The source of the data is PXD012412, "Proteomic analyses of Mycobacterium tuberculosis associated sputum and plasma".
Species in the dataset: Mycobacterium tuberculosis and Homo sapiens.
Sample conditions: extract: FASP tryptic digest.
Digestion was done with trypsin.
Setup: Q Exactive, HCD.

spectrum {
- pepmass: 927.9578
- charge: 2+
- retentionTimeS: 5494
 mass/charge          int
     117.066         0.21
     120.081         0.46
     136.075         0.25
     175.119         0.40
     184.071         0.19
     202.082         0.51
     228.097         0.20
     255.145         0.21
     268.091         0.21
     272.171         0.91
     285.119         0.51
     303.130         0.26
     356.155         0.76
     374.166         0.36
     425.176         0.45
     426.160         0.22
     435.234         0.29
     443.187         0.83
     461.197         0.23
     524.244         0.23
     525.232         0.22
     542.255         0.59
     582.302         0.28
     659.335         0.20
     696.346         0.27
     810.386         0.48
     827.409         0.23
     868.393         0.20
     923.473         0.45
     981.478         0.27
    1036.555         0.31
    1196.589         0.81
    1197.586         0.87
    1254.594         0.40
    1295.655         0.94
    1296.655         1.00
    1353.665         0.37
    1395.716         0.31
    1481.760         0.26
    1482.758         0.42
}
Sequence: [Carbamidomethyl]-SGTASVVC[Carbamidomethyl]LLNNFYPR - medium
Observed mass: 1853.901 Da
Marked peaks: {"117.066": "a(1)", "120.081": "F immonium", "136.075": "Y immonium", "175.119": "y(1)", "184.071": "b(2)-H2O", "202.082": "b(2)", "255.145": "y(2)-NH3", "272.171": "y(2)", "285.119": "b(3)-H2O", "303.130": "b(3)", "356.155": "b(4)-H2O", "374.166": "b(4)", "435.234": "y(3)", "443.187": "b(5)-H2O", "461.197": "b(5)", "542.255": "b(6)-H2O", "582.302": "y(4)", "659.335": "b(7)", "696.346": "y(5)", "810.386": "y(6)", "923.473": "y(7)", "1036.555": "y(8)", "1196.589": "y(9)", "1197.586": "y(9) isotope", "1295.655": "y(10)", "1296.655": "y(10) isotope", "1481.760": "y(12)", "1482.758": "y(12) isotope"}